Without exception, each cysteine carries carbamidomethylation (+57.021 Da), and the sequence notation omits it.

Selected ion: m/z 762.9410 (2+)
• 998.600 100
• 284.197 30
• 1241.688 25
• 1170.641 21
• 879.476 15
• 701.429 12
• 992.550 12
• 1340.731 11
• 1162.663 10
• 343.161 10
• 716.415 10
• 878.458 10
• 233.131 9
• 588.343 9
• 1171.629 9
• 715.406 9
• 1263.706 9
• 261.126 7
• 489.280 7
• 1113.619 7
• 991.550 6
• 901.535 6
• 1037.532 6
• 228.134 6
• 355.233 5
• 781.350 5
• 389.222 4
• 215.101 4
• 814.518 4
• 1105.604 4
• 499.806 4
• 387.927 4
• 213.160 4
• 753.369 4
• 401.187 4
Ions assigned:
489.280 y(4)
588.343 y(5)
701.429 y(6)
814.518 y(7)
901.535 y(8)
998.600 y(9)
499.806 y(9)++
1113.619 y(10)
1170.641 y(11)
1241.688 y(12)
1340.731 y(13)
284.197 b(3)
355.233 b(4)
213.160 IV internal
228.134 VAG internal
343.161 VAGD internal
Leading candidate: AIVAGDPSILVVNTR, 99%
Elemental formula: C67H117N19O21; Calculated mass: 1523.8671 Da; Precursor error: +0.2 ppm; Share of listed intensity explained: 65%; Bond coverage: 10 of 14; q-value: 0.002; From protein: Phycobiliprotein ApcE (apcE, O68973); Residues: 162-176; Observed mass: 1523.867 Da; Specificity: one end was not made by the enzyme; Residues the ladder does not order: A1-I2, V12-R15

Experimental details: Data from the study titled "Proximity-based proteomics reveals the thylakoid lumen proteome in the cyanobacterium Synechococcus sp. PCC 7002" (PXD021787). Species in the dataset: Synechococcus sp. and Picosynechococcus sp. PCC 7002. Sample conditions: strain: PCC 7002; material: cells; medium: A+ medium, 37 °C, continuous light; treatment: biotin-phenol 2.5 mM 30 min then H2O2 10 mM 1 min (APEX2 labelling); extract: streptavidin enrichment of biotinylated proteins, on-bead trypsin digest. Enzyme: trypsin. Source instrument: Q Exactive HF-X. Processing: isotope clusters collapsed and converted to charge 1; other peaks left as measured.